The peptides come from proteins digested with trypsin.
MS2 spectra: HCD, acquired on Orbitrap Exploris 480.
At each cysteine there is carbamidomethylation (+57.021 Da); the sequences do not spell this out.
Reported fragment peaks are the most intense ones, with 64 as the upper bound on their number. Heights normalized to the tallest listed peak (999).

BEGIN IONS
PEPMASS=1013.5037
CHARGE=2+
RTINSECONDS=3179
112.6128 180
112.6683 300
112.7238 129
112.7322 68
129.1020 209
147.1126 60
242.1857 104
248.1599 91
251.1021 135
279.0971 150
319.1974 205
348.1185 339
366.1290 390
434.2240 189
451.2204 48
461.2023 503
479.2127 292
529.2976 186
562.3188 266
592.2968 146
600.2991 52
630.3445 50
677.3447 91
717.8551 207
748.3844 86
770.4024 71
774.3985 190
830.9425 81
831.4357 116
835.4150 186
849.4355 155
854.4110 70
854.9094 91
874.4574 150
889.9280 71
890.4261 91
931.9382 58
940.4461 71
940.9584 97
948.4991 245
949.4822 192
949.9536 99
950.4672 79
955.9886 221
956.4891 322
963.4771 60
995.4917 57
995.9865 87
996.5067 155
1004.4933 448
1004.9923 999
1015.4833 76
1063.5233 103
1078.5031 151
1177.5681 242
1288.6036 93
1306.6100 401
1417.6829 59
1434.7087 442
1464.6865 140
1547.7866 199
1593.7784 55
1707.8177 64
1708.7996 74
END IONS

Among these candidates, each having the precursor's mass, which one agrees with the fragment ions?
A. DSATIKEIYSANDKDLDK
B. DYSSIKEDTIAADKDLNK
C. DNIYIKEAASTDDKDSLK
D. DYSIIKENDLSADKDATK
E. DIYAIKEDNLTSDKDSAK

Answer: D
Matched fragment ions of the b and y series: 3 for A, 7 for B, 3 for C, 31 for D and 3 for E.

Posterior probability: 99%
Fragment annotation:
  129.1020 y1-H2O
  147.1126 y1
  242.1857 int IK
  248.1599 y2
  251.1021 a2
  279.0971 b2
  319.1974 y3
  348.1185 b3-H2O
  366.1290 b3
  434.2240 y4
  451.2204 a4
  461.2023 b4-H2O
  479.2127 b4
  562.3188 y5
  592.2968 b5
  677.3447 y6
  717.8551 y13++
  748.3844 y7
  774.3985 y14++
  830.9425 y15++
  835.4150 y8
  849.4355 b7
  854.4110 b15++
  854.9094 b15++ isotope
  874.4574 y16++
  889.9280 b16++
  890.4261 b16++ isotope
  931.9382 b17-NH3++
  940.4461 b17++
  948.4991 y9
  955.9886 y17++
  956.4891 y17++ isotope
  963.4771 b8
  1004.4933 parent-H2O++
  1004.9923 parent-NH3++
  1063.5233 y10
  1078.5031 b9
  1177.5681 y11
  1288.6036 y12-H2O
  1306.6100 y12
  1417.6829 y13-NH3
  1434.7087 y13
  1464.6865 b13
  1547.7866 y14
  1707.8177 b15